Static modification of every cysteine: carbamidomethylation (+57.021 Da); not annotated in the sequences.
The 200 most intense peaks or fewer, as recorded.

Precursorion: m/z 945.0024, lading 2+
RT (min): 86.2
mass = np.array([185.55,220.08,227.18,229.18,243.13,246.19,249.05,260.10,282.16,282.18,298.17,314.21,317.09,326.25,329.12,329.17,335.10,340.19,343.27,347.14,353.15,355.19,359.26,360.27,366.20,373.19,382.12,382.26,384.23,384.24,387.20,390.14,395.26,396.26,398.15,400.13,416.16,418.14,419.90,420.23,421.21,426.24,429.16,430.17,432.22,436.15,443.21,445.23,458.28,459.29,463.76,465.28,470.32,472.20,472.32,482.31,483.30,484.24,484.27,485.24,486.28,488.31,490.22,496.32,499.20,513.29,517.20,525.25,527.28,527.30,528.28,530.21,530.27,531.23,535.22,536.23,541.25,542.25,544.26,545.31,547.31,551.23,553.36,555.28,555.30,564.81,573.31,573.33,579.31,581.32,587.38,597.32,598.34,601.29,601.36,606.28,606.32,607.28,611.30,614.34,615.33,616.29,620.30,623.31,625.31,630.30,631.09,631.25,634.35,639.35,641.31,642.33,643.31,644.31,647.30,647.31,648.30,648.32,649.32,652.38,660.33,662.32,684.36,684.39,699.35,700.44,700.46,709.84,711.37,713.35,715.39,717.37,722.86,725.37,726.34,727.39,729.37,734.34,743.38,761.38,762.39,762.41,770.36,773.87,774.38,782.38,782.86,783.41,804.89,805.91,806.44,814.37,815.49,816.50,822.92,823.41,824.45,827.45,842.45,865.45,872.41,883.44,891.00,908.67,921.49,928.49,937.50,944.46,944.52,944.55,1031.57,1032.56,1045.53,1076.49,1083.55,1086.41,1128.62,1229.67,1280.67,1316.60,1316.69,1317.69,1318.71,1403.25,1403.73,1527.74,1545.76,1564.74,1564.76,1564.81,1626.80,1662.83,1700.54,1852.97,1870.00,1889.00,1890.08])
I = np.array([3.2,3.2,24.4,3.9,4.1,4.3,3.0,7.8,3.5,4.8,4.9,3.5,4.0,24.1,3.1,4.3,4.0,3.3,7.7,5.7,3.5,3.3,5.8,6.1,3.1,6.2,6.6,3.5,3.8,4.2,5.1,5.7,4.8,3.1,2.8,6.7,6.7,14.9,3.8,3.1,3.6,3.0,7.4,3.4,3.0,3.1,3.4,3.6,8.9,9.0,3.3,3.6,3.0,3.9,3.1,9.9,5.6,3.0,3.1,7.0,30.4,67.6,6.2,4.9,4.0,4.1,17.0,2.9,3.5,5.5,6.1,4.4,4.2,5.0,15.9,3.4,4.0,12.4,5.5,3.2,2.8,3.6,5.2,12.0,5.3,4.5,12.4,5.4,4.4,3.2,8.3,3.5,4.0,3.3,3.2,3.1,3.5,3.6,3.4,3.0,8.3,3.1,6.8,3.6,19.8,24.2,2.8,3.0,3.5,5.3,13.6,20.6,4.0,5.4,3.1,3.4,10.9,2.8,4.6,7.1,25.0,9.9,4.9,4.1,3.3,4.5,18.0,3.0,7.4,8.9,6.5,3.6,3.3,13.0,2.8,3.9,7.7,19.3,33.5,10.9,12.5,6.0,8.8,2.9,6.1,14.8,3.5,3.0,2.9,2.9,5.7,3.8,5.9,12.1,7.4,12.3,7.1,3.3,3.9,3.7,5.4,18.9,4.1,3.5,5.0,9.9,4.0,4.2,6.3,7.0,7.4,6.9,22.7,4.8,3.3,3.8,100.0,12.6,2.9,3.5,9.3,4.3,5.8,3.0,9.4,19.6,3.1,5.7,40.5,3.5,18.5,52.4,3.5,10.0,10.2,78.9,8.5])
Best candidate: LIVCSSTPSEDLVELVK
Probability: 0.99
Mods: only the fixed ones
Elemental formula: C82H141N19O29S
Intensity explained: 42%
Backbone bonds with an ion: 13 of 16
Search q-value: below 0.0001
Source protein: Long-chain-fatty-acid--CoA ligase 2 (lcf2, Q9P7D7)
Taxon: Schizosaccharomyces pombe
Precursor neutral mass: 1887.990 Da
Order not shown by the fragments: S9-E10, V16-K17
Assigned peaks:
- 227.18: b2
- 243.13: internal-EL
- 246.19: y2
- 317.09: internal-CSS-H2O
- 326.25: b3
- 335.10: internal-CSS
- 347.14: internal-VCS
- 359.26: y3
- 458.28: a4
- 463.76: y8-H2O^2
- 486.28: b4
- 488.31: y4
- 542.25: internal-PSEDL
- 545.31: a5
- 555.30: b5-H2O
- 564.81: y10^2
- 573.31: b5
- 587.38: y5
- 606.32: y11-H2O^2
- 615.33: y11^2
- 641.31: internal-PSEDLV
- 642.33: b6-H2O
- 660.33: b6
- 700.46: y6
- 743.38: b7-H2O
- 761.38: b7
- 773.87: y14-NH3^2
- 782.38: y14^2
- 815.49: y7
- 822.92: y15-H2O^2
- 823.41: y15-NH3^2
- 1031.57: y9
- 1128.62: y10
- 1229.67: y11
- 1316.69: y12
- 1317.69: y12 M+1
- 1403.73: y13
- 1545.76: y14-H2O
- 1662.83: y15
- 1889.00: p

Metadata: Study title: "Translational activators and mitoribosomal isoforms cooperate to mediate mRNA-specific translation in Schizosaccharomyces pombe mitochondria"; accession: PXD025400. Sample organism: Schizosaccharomyces pombe 927. Experimental condition: material: mitochondria; extract: anti-cMyc immunoprecipitate. The protease here was trypsin. Instrument: timsTOF Pro.